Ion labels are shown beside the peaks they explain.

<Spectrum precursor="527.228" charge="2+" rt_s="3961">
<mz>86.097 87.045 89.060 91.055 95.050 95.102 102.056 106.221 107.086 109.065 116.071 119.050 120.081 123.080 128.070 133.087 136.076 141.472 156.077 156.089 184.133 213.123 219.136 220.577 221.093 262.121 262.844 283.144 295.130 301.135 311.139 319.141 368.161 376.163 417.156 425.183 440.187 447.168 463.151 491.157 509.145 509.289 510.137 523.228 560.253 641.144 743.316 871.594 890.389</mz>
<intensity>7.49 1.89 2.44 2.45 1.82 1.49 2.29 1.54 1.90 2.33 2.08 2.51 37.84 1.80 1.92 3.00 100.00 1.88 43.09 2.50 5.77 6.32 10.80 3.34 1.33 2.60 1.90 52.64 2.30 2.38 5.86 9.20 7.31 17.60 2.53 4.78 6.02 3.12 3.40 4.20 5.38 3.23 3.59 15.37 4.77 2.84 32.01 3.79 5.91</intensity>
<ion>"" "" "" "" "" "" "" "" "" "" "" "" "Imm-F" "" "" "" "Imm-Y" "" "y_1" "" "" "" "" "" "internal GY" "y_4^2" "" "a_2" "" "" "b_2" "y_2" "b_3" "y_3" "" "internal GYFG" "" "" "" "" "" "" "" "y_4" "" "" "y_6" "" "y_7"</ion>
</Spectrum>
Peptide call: YFGYFGYH (99%)
Calculated mass: 1052.4392 Da; Matched intensity: 74%; Bond coverage: 7 of 7; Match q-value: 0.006; Protein match: Enamelin (ENAM, Q9NRM1); Measured neutral mass: 1052.441 Da

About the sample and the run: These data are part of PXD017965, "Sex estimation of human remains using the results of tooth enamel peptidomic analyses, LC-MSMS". Sample from Homo sapiens. The sample: material: tooth enamel (archaeological remains). Undigested sample; no protease applied. Instrument | Q Exactive.